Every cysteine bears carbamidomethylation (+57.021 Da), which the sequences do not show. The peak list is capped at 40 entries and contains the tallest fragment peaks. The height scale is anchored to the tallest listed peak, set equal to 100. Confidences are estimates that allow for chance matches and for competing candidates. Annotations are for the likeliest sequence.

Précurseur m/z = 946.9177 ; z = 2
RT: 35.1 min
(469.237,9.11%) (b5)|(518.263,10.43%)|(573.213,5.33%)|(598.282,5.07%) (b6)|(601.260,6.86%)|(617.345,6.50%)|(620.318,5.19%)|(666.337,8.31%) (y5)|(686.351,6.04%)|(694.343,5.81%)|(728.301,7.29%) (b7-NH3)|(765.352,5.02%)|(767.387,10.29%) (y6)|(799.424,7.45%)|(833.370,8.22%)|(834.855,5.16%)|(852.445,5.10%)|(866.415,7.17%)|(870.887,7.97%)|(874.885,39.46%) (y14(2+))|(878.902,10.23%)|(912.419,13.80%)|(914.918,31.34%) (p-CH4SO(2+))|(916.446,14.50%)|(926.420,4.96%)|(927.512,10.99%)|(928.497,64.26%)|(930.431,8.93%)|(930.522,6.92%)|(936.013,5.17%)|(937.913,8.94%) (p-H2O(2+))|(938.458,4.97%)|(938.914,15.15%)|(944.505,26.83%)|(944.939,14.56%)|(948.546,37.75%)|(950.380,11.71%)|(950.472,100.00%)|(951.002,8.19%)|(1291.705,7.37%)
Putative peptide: GSPNIEM[+15.9949]DEHTFMVNR [strong]
Molecular formula: C78H121N23O28S2; Calculated monoisotopic mass: 1891.8193 Da; Error: +0.8 ppm; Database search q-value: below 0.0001; Neutral mass: 1891.821 Da; Residues the ladder does not order: G1-S2, P3-I5, M7-H10, F12-R16

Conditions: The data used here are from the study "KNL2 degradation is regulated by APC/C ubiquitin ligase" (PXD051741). organism=Arabidopsis thaliana. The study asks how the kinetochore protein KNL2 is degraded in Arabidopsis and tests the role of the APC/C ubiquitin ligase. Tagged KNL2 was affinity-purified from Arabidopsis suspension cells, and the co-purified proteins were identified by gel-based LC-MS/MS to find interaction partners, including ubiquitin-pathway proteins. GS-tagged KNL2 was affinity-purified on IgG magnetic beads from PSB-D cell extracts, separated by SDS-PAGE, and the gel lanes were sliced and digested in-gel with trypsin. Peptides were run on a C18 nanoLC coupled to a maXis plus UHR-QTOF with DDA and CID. Recorded for this sample: extract: IgG bead affinity purification, in-gel tryptic digest. Proteolysis: trypsin. Which instrument? maXis.